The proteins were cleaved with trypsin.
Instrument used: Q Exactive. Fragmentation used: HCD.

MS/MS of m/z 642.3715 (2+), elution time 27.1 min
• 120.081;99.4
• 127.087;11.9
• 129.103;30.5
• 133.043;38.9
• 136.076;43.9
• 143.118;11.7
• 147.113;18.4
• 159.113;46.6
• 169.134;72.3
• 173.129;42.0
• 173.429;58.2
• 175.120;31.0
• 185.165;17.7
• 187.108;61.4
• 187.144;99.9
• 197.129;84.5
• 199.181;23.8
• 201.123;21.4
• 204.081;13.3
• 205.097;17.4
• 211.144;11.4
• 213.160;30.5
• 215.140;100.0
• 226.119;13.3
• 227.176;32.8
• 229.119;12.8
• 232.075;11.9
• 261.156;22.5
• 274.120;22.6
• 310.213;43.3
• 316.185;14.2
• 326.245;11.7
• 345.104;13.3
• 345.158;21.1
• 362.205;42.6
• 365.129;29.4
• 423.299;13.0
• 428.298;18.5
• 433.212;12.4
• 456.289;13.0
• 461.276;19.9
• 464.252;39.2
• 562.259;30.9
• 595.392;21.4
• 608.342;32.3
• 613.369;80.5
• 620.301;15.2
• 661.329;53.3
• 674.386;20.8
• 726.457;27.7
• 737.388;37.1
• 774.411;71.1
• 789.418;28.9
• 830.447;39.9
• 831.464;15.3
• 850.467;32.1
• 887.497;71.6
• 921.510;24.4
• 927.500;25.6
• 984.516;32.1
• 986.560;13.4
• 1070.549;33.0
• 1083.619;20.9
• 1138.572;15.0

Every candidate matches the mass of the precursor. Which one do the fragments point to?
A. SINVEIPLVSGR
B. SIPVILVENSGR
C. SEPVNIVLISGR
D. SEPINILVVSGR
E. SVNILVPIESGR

Candidate B. b and y ion matches: 3 for A, 9 for B, 1 for C, 1 for D and 2 for E.

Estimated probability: 99%
What each peak is: 173.129 [a2] | 175.120 [y1] | 201.123 [b2] | 433.212 [y4] | 562.259 [y5] | 661.329 [y6] | 774.411 [y7] | 887.497 [y8] | 986.560 [y9] | 1083.619 [y10]